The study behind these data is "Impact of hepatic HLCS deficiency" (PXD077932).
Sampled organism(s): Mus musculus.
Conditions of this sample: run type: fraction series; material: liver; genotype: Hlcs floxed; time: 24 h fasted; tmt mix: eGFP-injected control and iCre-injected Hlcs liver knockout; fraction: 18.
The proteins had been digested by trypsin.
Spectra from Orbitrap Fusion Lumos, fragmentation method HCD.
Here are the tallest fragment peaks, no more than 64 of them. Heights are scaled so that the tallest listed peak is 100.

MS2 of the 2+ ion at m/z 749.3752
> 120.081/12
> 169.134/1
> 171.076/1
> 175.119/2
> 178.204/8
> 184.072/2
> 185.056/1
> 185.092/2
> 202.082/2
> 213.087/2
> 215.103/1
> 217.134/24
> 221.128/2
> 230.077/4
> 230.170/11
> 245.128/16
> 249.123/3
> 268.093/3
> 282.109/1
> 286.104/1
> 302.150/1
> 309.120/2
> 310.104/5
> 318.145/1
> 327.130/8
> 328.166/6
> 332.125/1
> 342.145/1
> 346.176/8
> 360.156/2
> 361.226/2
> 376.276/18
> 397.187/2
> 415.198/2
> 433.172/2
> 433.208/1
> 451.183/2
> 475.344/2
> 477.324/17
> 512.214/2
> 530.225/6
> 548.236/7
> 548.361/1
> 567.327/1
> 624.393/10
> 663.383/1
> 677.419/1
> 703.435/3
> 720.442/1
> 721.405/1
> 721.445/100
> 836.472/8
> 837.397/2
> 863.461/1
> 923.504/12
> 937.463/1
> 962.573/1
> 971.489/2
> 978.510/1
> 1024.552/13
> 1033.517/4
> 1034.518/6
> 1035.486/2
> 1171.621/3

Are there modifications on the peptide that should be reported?
Yes, record a TMT 6/10/11-plex tag on K11.

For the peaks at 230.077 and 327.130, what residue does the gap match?
The residue matching the gap of 97.053 is proline (P), residue mass 97.053.

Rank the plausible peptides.
NDPFTSDPFTK[TMT6plex], 99%

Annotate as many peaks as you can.
120.081 imm. F, 185.092 DP-CO internal, 202.082 a_2, 213.087 DP internal, 217.134 PF-CO internal, 221.128 FT-CO internal, 230.077 b_2, 230.170 cleaved tag, 245.128 PF internal, 249.123 FT internal, 309.120 b_3-H2O, 310.104 b_3-NH3, 327.130 b_3, 328.166 PFT-H2O internal, 346.176 PFT internal, 360.156 DPF internal, 376.276 y_1, 433.208 PFTS internal, 451.183 FTSD internal, 477.324 y_2, 548.236 PFTSD internal, 624.393 y_3, 703.435 y_4-H2O, 721.445 y_4, 836.472 y_5, 923.504 y_6, 1024.552 y_7, 1171.621 y_8

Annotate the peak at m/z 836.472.
The ion observed at m/z 836.472 is y_5. It represents the last 5 residues (DPFTK), charge 1+.